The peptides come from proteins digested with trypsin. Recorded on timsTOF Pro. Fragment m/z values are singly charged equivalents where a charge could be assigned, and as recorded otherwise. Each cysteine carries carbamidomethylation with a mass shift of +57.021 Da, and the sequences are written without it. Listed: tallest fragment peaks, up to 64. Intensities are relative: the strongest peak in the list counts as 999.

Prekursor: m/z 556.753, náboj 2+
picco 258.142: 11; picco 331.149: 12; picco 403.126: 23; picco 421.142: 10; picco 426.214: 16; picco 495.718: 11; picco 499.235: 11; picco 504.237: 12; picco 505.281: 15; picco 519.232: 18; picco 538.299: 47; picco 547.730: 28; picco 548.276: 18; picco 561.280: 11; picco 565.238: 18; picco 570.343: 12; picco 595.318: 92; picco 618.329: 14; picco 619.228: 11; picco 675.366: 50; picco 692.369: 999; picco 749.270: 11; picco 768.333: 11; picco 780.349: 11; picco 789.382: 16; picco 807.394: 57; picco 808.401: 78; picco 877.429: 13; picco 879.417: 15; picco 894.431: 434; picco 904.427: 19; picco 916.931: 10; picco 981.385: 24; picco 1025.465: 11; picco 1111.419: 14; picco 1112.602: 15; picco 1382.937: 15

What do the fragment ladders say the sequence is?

With m/z 556.753 and charge 2+, the precursor has a neutral mass of 1111.491 Da.

With water plus a proton (19.018) as the starting point, the y ladder from the C-terminus reads:
y 538.299: +519.281 = residues left unassigned
y 595.318: +57.019 = G
y 692.369: +97.051 = P
y 807.394: +115.025 = D
y 894.431: +87.037 = S
y 1025.465: +131.034 = M
Last y ion to MH+: 87.03 = S

Putting the steps together: SMSDPG[519.281 Da]. This is not a full sequence.

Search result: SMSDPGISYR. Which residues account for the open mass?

519.281: ISYR, 519.281 by calculation
The peptide's calculated mass is 1111.497 Da.

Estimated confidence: 99%
Marked peaks: {"258.142": "int(GIS)", "403.126": "b4-H2O", "421.142": "b4", "504.237": "y9-H2O++", "538.299": "y4", "595.318": "y5", "692.369": "y6", "789.382": "y7-H2O", "807.394": "y7", "894.431": "y8", "1025.465": "y9"}